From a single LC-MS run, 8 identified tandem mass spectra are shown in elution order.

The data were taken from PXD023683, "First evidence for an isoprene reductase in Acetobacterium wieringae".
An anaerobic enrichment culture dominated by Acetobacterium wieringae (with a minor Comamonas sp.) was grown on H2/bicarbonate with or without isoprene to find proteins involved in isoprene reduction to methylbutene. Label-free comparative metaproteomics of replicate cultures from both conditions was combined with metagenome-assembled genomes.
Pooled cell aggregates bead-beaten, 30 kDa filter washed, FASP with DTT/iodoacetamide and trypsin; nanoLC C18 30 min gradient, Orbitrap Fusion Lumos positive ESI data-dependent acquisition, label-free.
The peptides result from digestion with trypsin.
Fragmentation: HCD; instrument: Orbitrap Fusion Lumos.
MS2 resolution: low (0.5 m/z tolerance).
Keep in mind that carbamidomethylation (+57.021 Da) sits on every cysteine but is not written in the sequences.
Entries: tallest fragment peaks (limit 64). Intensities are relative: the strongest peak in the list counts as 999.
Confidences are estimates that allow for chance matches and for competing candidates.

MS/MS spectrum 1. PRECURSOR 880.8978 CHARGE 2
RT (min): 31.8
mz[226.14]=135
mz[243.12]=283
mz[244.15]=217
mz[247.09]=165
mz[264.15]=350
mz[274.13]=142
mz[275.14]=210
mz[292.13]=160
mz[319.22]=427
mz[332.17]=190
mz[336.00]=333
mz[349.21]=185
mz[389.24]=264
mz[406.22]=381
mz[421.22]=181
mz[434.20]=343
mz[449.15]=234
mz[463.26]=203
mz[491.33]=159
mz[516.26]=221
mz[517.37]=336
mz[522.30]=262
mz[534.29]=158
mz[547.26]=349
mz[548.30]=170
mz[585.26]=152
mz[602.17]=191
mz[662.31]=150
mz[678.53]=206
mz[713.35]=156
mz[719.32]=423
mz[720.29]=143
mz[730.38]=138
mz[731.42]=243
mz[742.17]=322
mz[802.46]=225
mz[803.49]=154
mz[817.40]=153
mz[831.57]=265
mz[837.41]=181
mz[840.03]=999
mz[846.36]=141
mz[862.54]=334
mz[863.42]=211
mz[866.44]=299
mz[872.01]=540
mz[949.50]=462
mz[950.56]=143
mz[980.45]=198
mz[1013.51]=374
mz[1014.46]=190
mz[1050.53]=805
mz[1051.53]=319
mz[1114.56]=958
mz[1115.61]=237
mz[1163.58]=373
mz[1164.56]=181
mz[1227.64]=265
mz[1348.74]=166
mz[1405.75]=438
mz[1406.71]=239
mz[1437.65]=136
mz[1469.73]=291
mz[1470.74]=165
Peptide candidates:
1. QYGGQITFM(+15.99)GDIDSGR (0.99)
Modified residues: oxidation on M9 | Precursor error: -1.4 ppm | Stretches of unproven order: Q1-Y2, S14-R16
Peak labels: 1114.56: y10, 872.01: precursor-H2O(2+), 319.22: y3, 719.32: y7, 406.22: b4, 1013.51: y9, 264.15: a2, 547.26: y5, 434.20: y4, 866.44: y8, 1469.73: y14, 1227.64: y11, 389.24: b4-NH3, 731.42: b7-NH3, 1115.61: y10 isotope, 516.26: b5-H2O, 275.14: b2-NH3, 678.53: y12(2+), 332.17: b3-NH3, 1014.46: y9 isotope, 349.21: b3, 548.30: y5 isotope, 1470.74: y14 isotope, 292.13: b2, 534.29: b5, 662.31: y6, 720.29: y7 isotope, 274.13: b2-H2O, 730.38: b7-H2O

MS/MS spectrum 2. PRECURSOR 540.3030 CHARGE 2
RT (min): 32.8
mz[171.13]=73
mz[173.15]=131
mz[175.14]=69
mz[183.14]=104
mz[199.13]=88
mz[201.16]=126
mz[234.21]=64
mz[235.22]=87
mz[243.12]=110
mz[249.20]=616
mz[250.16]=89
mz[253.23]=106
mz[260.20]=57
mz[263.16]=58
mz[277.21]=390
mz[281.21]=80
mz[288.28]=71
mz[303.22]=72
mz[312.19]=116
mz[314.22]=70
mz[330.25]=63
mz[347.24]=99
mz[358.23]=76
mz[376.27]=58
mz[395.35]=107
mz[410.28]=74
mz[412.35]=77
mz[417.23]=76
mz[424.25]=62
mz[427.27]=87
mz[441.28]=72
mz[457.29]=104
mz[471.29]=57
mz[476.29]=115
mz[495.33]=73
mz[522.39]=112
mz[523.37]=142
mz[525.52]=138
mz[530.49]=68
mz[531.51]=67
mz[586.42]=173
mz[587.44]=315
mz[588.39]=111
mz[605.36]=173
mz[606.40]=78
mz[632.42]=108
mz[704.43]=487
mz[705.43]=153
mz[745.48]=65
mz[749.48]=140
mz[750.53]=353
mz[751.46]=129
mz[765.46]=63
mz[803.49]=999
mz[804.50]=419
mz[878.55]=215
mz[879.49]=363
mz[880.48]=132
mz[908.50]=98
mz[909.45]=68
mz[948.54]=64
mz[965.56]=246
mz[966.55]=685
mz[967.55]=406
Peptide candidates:
1. IYVVEELSK (0.99)
Modified residues: none | Precursor error: +0.4 ppm | Stretches of unproven order: S8-K9
Peak labels: 803.49: y7, 966.55: y8, 249.20: a2, 704.43: y6, 804.50: y7 isotope, 967.55: y8 isotope, 277.21: b2, 586.42: b5-H2O, 605.36: y5, 705.43: y6 isotope, 476.29: y4, 457.29: b4-H2O, 347.24: y3, 606.40: y5 isotope, 358.23: b3-H2O, 303.22: y5(2+), 234.21: y2, 948.54: y8-H2O, 330.25: y3-NH3, 376.27: b3, 260.20: b2-NH3

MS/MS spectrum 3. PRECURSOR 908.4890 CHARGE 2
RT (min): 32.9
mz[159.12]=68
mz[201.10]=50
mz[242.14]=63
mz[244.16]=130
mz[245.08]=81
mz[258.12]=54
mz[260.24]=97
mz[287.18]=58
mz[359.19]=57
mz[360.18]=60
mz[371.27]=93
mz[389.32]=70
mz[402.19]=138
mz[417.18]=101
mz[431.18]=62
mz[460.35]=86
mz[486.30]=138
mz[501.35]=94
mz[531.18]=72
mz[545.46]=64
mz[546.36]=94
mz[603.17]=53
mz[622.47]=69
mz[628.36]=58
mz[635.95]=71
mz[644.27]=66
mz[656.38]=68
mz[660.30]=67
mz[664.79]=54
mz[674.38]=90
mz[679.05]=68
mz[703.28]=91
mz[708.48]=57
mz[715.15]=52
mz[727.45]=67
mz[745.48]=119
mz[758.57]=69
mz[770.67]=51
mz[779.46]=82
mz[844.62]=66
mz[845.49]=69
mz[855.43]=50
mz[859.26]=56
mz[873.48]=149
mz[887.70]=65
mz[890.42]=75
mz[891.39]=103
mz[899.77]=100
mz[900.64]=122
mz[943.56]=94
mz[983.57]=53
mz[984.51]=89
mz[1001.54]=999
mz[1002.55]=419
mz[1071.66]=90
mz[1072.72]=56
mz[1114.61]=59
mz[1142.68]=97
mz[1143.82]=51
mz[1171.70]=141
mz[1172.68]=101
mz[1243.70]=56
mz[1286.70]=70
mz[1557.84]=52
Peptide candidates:
1. VSDEDKAKVEAAIAELK (0.99)
Modified residues: none | Precursor error: +0.5 ppm | Stretches of unproven order: S2-E4, E10-A11, L16-K17
Peak labels: 873.48: b8, 745.48: b7, 1172.68: b11, 899.77: precursor-H2O(2+), 1142.68: y11, 260.24: y2, 546.36: b5, 943.56: y9, 371.27: y3-H2O, 674.38: b6, 1071.66: y10, 460.35: y4, 635.95: y12(2+), 389.32: y3, 845.49: a8, 159.12: a2, 656.38: b6-H2O, 727.45: b7-H2O, 844.62: y8, 431.18: b4, 1072.72: y10 isotope, 1243.70: b12, 859.26: y16(2+), 1143.82: y11 isotope, 855.43: b8-H2O

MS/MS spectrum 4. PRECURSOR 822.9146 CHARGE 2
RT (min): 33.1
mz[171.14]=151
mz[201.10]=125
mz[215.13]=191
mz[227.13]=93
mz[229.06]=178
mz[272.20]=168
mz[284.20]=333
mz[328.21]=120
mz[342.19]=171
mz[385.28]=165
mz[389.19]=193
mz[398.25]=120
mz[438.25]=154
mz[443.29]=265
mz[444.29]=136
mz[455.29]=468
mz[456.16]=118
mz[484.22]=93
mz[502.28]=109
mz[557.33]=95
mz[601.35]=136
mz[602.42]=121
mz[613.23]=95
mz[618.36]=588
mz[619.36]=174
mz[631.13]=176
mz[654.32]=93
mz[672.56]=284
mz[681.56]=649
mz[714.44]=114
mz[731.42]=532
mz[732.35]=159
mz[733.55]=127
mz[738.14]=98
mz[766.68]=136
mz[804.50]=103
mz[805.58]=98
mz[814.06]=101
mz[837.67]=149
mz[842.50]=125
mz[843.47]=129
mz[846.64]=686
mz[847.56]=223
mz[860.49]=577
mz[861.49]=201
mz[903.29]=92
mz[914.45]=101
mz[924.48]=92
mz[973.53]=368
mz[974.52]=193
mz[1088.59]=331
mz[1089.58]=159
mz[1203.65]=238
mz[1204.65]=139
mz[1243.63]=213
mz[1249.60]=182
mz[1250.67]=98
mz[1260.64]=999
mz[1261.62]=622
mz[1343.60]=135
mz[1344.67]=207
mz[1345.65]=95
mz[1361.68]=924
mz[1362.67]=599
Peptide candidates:
1. LGITGDDLELYGNHK (0.99)
Modified residues: none | Precursor error: -0.5 ppm | Stretches of unproven order: N13-K15
Peak labels: 1260.64: y11, 1361.68: y12, 681.56: y12(2+), 1261.62: y11 isotope, 1362.67: y12 isotope, 618.36: y5, 860.49: y7, 731.42: y6, 455.29: y4, 973.53: y8, 284.20: y2 or b3, 1088.59: y9, 1203.65: y10, 1243.63: y11-NH3, 1344.67: b13-NH3 or y12-NH3, 861.49: y7 isotope, 974.52: y8 isotope, 631.13: y11(2+), 619.36: y5 isotope, 385.28: b4, 732.35: y6 isotope, 1089.58: y9 isotope, 438.25: y4-NH3, 171.14: b2, 1204.65: y10 isotope, 766.68: y14(2+), 601.35: y5-NH3, 1343.60: b13-H2O or y12-H2O, 843.47: y7-NH3, 842.50: y7-H2O, 398.25: y3, 456.16: y4 isotope, 714.44: y6-NH3, 814.06: precursor-H2O(2+), 914.45: b9, 738.14: y13(2+), 557.33: b6, 654.32: b7-H2O

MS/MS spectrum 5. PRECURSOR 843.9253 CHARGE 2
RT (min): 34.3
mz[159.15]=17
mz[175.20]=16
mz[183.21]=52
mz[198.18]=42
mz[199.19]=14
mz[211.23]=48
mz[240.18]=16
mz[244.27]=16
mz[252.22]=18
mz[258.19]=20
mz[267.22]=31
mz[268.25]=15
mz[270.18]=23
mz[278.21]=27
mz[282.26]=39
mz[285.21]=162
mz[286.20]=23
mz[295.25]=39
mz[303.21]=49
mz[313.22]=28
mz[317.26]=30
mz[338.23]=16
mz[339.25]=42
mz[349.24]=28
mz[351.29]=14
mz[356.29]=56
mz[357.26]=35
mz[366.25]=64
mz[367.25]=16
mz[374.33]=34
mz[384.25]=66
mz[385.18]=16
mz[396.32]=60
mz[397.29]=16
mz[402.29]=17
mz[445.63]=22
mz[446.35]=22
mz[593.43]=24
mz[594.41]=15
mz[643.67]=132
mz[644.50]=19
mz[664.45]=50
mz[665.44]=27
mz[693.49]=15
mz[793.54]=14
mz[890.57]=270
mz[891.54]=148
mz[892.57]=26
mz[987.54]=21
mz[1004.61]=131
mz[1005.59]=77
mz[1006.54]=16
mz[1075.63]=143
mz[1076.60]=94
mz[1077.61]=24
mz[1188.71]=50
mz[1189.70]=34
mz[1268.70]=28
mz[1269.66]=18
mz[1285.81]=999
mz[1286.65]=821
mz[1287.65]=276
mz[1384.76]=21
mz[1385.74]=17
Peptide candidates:
1. GSASVPLANPEAFEAAR (0.99)
Modified residues: none | Precursor error: -0.7 ppm | Stretches of unproven order: G1-S4
Peak labels: 1285.81: y12, 1286.65: y12 isotope, 890.57: y8, 285.21: b4-H2O, 891.54: y8 isotope, 1075.63: y10, 643.67: y12(2+), 1004.61: y9, 384.25: b5-H2O, 664.45: y6, 1188.71: y11, 303.21: b4, 198.18: b3-H2O, 374.33: a5, 1189.70: y11 isotope, 317.26: y3, 1268.70: y12-NH3, 593.43: y5, 446.35: y4, 987.54: y9-NH3, 1384.76: y13, 1269.66: y12-NH3 isotope, 402.29: b5, 1385.74: y13 isotope, 385.18: b5-H2O isotope, 175.20: y1, 793.54: y7

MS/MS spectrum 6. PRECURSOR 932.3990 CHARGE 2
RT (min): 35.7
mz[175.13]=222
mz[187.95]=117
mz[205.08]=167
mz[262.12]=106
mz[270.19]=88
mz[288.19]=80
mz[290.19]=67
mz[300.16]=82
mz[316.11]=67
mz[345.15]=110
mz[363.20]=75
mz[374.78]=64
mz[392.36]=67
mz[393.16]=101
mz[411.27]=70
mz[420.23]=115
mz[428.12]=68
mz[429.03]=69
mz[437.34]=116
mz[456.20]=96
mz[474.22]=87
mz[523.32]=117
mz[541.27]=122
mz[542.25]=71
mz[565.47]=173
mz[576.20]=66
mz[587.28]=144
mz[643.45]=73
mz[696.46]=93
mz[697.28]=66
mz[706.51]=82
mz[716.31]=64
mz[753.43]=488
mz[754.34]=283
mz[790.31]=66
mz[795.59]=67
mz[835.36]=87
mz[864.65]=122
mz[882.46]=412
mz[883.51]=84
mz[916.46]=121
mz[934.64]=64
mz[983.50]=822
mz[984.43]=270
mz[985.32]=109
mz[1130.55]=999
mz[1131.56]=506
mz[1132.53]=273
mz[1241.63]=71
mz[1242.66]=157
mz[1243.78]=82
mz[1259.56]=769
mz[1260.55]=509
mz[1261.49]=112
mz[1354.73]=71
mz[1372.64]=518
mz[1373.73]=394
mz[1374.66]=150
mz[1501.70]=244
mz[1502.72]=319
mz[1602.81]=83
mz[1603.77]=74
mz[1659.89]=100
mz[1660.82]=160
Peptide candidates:
1. GM(+15.99)GTELEFTEGMQFDR (0.99)
Modified residues: oxidation on M2 | Precursor error: +1.0 ppm | Stretches of unproven order: G1-M2, M12-Q13
Peak labels: 1130.55: y9, 983.50: y8, 1259.56: y10, 1372.64: y11, 1260.55: y10 isotope, 1131.56: y9 isotope, 753.43: y6, 882.46: y7, 1373.73: y11 isotope, 754.34: y6 isotope, 984.43: y8 isotope, 1501.70: y12, 175.13: y1, 205.08: b2, 587.28: b6-H2O, 437.34: y3, 420.23: y3-NH3, 345.15: b4-H2O, 262.12: b3, 1659.89: y14, 696.46: y5, 474.22: b5-H2O, 883.51: y7 isotope, 1602.81: y13, 363.20: b4, 1603.77: y13 isotope, 1354.73: y11-H2O, 1241.63: y10-H2O, 290.19: y2, 716.31: b7-H2O

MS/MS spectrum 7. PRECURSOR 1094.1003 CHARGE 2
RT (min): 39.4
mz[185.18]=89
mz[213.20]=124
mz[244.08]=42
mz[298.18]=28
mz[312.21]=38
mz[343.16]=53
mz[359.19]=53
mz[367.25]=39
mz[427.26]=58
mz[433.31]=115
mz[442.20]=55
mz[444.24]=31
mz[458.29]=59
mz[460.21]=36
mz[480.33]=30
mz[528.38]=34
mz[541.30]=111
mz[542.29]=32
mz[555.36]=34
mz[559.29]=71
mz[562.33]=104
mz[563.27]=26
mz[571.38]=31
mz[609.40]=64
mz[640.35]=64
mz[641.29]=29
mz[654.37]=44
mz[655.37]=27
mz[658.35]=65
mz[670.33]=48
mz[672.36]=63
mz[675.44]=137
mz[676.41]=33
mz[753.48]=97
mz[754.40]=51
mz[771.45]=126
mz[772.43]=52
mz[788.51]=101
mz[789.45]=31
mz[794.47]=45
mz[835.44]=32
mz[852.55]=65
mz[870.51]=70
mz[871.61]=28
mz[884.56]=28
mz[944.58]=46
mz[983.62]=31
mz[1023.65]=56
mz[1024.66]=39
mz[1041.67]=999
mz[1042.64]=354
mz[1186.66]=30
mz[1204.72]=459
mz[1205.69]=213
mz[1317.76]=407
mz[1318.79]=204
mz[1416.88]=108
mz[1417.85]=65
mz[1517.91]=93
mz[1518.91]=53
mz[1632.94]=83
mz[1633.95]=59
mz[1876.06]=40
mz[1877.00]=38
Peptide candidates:
1. VIVDQDTVLYPGVILEGQTK (0.99)
Modified residues: none | Precursor error: +1.2 ppm | Stretches of unproven order: V1-I2, G12-V13, G17-K20
Peak labels: 1041.67: y10, 1204.72: y11, 1317.76: y12, 1042.64: y10 isotope, 1205.69: y11 isotope, 1318.79: y12 isotope, 675.44: y6, 771.45: b7, 213.20: b2, 433.31: y4, 1416.88: y13, 562.33: y5, 788.51: y7, 753.48: b7-H2O, 1517.91: y14, 185.18: a2, 1632.94: y15, 1417.85: y13 isotope, 852.55: b8-H2O, 658.35: y6-NH3, 1633.95: y15 isotope, 427.26: b4, 1023.65: y10-H2O, 359.19: y3-NH3, 1518.91: y14 isotope, 772.43: b7 isotope, 670.33: b6, 944.58: y9, 1876.06: y17, 1877.00: y17 isotope, 312.21: b3, 555.36: b5, 676.41: y6 isotope, 789.45: y7 isotope, 983.62: b9, 1186.66: y11-H2O, 563.27: y5 isotope

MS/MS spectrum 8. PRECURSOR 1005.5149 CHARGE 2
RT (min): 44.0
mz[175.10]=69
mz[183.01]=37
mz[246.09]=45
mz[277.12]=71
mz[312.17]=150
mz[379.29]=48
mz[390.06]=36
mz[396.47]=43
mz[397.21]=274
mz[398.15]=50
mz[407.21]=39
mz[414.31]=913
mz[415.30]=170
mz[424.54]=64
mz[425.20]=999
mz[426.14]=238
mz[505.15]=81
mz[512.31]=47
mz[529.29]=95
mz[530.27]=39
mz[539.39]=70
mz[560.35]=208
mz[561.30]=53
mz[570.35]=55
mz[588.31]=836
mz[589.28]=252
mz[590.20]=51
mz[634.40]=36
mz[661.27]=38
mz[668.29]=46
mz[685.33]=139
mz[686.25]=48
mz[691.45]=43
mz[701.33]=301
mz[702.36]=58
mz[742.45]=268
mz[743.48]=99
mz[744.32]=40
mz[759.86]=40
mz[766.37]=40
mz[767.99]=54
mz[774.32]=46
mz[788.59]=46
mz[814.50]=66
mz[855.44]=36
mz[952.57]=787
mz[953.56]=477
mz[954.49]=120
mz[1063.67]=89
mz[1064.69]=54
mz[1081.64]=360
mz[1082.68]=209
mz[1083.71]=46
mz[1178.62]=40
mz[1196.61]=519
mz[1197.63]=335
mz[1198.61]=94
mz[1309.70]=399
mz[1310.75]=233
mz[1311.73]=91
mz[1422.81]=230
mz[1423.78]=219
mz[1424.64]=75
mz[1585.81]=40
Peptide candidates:
1. (-17.03)-QAELYLLDEPIGGVDPAAR (0.99)
Modified residues: cyclisation to pyroglutamate on the N-terminus | Precursor error: +2.3 ppm | Stretches of unproven order: Q1-A2, G13-V14, P16-A17
Peak labels: 425.20: b4, 414.31: y4, 588.31: b5, 952.57: y10, 1196.61: y12, 953.56: y10 isotope, 1309.70: y13, 1081.64: y11, 1197.63: y12 isotope, 701.33: b6, 397.21: a4, 742.45: y8, 589.28: b5 isotope, 426.14: b4 isotope, 1310.75: y13 isotope, 1422.81: y14, 1423.78: y14 isotope, 1082.68: y11 isotope, 560.35: a5, 415.30: y4 isotope, 312.17: b3, 685.33: y7, 743.48: y8 isotope, 529.29: y5, 1063.67: y11-H2O, 175.10: y1, 814.50: b7, 702.36: b6 isotope, 570.35: b5-H2O, 1064.69: y11-H2O isotope, 686.25: y7 isotope, 512.31: y5-NH3, 668.29: y7-NH3, 246.09: y2, 1178.62: y12-H2O, 1585.81: y15, 407.21: b4-H2O, 530.27: y5 isotope, 183.01: b2, 855.44: y9